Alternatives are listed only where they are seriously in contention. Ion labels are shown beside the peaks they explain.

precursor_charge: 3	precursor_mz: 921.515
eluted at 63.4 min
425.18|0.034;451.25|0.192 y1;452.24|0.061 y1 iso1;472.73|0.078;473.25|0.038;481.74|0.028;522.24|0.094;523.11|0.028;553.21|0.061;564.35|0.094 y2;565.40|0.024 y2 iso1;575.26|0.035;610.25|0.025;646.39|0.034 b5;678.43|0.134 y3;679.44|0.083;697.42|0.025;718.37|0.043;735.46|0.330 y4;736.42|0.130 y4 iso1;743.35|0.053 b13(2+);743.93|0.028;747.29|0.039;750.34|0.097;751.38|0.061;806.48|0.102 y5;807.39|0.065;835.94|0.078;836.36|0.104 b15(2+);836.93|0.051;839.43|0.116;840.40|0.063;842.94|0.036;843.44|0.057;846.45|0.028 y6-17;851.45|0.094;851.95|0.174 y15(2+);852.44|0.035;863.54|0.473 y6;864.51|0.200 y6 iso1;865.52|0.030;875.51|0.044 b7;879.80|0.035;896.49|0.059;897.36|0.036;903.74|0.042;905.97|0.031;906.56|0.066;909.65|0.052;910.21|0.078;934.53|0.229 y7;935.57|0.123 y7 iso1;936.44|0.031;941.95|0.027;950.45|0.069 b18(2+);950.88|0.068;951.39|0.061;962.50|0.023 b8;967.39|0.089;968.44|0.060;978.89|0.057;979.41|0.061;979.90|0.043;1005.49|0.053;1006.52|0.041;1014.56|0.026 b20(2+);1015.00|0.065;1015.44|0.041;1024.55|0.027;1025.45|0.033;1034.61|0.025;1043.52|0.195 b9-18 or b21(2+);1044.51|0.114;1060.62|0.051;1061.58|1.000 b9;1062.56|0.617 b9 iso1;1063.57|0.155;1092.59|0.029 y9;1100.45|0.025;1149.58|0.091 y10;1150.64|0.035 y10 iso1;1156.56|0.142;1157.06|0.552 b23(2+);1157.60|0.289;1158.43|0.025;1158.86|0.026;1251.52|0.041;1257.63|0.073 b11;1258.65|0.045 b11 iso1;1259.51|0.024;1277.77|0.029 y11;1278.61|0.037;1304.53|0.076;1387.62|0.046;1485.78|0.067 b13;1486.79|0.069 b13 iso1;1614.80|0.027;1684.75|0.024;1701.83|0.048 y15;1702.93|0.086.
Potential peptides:
1. (+304.21)-AAAGATQSVPVEVQGSAAGAGNLK(+304.21)	99%
Molecular formula: C106[13C]14H202N30[15N]4O39; Calculated monoisotopic mass: 2761.5220 Da; From protein: Peptidase S8/S53 domain-containing protein (KY5_3092, A0A291Q8I4); Protein positions: 1034-1057; Organism: Streptomyces formicae

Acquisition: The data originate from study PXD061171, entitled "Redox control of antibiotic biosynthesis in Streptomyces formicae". Taxon: Streptomyces formicae. The sample: material: whole-cell biomass; medium: SFM agar; time: 5 days growth. The proteins underwent trypsin digestion. Precursors were fragmented using CID; instrument: Orbitrap Eclipse. Fragment masses are of low resolution, good to about 0.5 m/z.